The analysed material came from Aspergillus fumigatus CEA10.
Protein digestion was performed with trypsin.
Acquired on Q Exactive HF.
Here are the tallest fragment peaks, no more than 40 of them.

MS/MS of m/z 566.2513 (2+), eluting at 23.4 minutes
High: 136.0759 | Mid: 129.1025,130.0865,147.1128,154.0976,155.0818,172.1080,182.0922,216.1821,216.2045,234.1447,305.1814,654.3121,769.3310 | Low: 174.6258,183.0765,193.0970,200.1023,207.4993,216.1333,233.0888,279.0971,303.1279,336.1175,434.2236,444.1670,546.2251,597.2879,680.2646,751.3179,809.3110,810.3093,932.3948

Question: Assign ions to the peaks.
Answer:
y1 +K 147.1128
y2 +S 234.1447
y3 +A 305.1814
y4 +E 434.2236
y5 +Y 597.2879
y6 +G 654.3121
y7 +D 769.3310
y8 +Y 932.3948
b2 +QA 200.1023
y1-H2O 129.1025
y1-NH3 130.0865
y2-H2O 216.1333
y7-H2O 751.3179
b2-H2O 182.0922
b2-NH3 183.0765
b6-H2O 680.2646
b7-H2O 809.3110
a2 172.1080
int YD 279.0971
int YDG 336.1175
Imm-Y 136.0759

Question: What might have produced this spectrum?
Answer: QAYDGYEASK
ID confidence: confident, 99%

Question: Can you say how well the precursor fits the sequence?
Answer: A theoretical m/z of 566.2513 puts the error at 0.0 ppm.

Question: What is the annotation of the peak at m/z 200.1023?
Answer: m/z 200.1023 is labelled b2, which refers to the first 2 residues (QA), charge 1+.

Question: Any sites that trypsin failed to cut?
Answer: None present.